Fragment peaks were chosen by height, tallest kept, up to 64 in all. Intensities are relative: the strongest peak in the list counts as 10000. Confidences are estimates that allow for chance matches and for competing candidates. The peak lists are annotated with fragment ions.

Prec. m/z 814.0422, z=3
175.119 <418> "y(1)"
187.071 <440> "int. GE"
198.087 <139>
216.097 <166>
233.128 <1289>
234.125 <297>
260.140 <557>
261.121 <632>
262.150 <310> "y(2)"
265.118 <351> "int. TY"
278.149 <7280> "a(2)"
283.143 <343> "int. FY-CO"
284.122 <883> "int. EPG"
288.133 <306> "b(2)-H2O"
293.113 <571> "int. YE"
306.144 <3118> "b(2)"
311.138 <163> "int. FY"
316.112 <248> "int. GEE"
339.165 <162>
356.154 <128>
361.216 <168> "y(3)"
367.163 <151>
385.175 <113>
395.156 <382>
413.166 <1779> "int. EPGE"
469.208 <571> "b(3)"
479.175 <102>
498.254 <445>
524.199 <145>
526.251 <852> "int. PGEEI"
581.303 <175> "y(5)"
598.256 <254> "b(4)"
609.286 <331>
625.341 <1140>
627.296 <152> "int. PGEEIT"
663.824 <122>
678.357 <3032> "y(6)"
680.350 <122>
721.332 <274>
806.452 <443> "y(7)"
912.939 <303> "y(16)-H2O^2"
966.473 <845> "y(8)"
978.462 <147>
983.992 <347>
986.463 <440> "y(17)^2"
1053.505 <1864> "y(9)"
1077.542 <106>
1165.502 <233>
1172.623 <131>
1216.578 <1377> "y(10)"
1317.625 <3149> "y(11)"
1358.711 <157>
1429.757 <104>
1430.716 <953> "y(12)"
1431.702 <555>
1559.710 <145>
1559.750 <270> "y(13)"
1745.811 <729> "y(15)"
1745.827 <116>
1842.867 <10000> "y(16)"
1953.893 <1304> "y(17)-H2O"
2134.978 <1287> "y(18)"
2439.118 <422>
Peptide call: (cam)-TFYEPGEEITYSC(cam)KPGYVSR [70%]

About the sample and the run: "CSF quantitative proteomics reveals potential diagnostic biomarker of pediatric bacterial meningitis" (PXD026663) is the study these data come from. Species: Homo sapiens. Experimental condition: material: cerebrospinal fluid. Digested with trypsin. These spectra were measured on Q Exactive. Fragment peaks have been charge-reduced to 1+ wherever their charge could be determined.